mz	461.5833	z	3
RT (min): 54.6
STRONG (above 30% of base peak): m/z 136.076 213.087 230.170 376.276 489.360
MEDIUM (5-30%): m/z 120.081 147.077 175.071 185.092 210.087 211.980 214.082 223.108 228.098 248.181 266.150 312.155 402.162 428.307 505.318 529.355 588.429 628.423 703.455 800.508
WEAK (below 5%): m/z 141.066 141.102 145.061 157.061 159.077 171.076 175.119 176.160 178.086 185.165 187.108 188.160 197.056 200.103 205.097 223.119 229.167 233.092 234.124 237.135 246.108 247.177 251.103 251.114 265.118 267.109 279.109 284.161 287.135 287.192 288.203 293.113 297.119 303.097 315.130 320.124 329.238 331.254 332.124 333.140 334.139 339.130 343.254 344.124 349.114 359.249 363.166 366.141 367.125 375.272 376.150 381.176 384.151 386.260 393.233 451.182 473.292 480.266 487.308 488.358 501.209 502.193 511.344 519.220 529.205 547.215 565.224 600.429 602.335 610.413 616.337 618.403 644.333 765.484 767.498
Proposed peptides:
1. SSGTSYPDVLK[+229.1629], 99%
Mods: a TMT 6/10/11-plex tag on K11 | Precursor error: -0.8 ppm | Share of listed intensity explained: 62% | Bonds covered: 7 of 10 | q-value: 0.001 | From protein: Serine protease 1 (PRSS1, P00760) | Protein's organism: Bos taurus | Observed mass: 1381.728 Da
What each peak is:
376.28,y1
489.36,y2
213.09,internal-PD
230.17,intact tag
136.08,immonium Y
147.08,a2
588.43,y3
223.11,internal-SY-CO
703.46,y4
228.10,internal-SGT-H2O
185.09,internal-PD-CO
175.07,b2
312.16,internal-PDV
214.08,b3-H2O
800.51,y5
402.16,b5-H2O
315.13,b4-H2O
157.06,b2-H2O
251.10,internal-SY
565.22,b6-H2O
359.25,y1-NH3
376.15,internal-YPD
159.08,internal-GT
246.11,internal-SGT
141.07,internal-GT-H2O
333.14,b4
145.06,internal-SG
233.09,internal-SY-H2O

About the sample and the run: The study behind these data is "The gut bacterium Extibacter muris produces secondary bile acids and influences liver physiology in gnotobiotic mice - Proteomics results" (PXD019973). Sample from Mus musculus. Experimental condition: material: liver. Digestion enzyme: trypsin. These spectra were measured on Q Exactive HF.